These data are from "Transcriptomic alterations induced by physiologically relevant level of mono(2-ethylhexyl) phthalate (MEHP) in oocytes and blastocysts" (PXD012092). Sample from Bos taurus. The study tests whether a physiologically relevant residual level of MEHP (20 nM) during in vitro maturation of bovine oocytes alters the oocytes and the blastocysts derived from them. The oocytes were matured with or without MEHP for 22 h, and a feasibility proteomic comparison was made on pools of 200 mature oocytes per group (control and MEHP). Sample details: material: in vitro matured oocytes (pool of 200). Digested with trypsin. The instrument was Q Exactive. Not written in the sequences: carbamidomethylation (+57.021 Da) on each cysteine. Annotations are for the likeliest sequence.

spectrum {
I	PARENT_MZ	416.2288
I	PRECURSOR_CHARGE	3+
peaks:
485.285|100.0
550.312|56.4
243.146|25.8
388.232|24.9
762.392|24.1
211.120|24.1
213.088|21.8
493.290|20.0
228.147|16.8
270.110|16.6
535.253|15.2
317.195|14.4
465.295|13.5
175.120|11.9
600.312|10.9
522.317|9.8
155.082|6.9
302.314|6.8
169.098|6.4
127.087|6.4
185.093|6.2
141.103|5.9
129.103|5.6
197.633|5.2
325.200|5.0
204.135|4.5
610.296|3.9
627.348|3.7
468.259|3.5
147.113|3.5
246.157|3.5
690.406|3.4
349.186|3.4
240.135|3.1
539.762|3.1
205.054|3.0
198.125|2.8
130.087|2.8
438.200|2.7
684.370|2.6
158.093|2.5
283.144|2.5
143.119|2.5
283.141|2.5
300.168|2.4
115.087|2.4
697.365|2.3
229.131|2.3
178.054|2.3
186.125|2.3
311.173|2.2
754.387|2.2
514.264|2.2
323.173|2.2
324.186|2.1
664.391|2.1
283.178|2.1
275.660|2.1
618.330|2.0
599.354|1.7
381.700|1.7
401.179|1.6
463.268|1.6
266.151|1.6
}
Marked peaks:
  127.087 int(GP-CO)
  141.103 int(PA-CO)
  155.082 int(GP)
  158.093 y1-NH3
  169.098 int(PA)
  175.120 y1
  185.093 int(PD-CO)
  211.120 b2-NH3
  213.088 int(PD)
  228.147 b2
  229.131 y2-NH3
  240.135 int(PAA)
  243.146 y5^2
  246.157 y2
  266.151 int(PPA)
  270.110 int(GPD)
  275.660 b6^2
  300.168 y3-NH3
  311.173 int(PAAA)
  317.195 y3
  323.173 int(PPAG)
  324.186 b7^2
  325.200 b3
  349.186 y7^2
  381.700 b8^2
  388.232 y4
  438.200 int(PAGPD)
  465.295 a5
  468.259 y5-NH3
  485.285 y5
  493.290 b5
  522.317 a6
  535.253 int(PPAGPD)
  550.312 b6
  600.312 y6
  697.365 y7
  754.387 y8
  762.392 b8
Possible peptides:
1) ARPPAGPDPAAAR - confident
Molecular formula: C53H87N19O16 | Theoretical neutral mass: 1245.6578 Da | Intensity explained: 86% | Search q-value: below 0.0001 | Protein's organism: Bos taurus | Precursor neutral mass: 1245.665 Da